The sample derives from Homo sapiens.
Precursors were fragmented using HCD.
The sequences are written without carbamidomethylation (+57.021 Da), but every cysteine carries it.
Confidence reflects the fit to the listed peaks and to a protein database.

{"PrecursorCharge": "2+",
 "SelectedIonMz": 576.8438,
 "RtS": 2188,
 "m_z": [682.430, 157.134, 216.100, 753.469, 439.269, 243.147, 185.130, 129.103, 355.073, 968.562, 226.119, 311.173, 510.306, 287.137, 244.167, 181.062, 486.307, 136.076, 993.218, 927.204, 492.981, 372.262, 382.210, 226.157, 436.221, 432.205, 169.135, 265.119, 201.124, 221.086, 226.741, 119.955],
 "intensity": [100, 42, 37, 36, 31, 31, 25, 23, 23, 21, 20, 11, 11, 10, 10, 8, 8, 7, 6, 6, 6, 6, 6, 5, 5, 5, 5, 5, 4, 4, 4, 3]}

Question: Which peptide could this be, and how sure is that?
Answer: ALSQAPVNKPK (confidence 99%)

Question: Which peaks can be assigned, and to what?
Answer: y2 244.17 | y3 372.26 | y4 486.31 | y6 682.43 | y7 753.47 | y9 968.56 | b2 185.13 | y1-H2O 129.10 | y2-H2O 226.16 | b4-H2O 382.21 | a2 157.13 | int(LS) 201.12 | int(SQ) 216.10 | int(NK) 243.15 | int(SQA) 287.14 | int(PVN) 311.17 | int(PVNK) 439.27

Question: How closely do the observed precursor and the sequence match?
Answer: With a calculated m/z of 576.8404, the error comes to +5.9 ppm.

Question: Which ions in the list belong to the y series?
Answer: y2, y3, y4, y6, y7 and y9.

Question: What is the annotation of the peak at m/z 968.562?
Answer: At m/z 968.562: y9, corresponding to the last 9 residues (SQAPVNKPK), charge 1+.

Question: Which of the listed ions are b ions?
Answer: b2.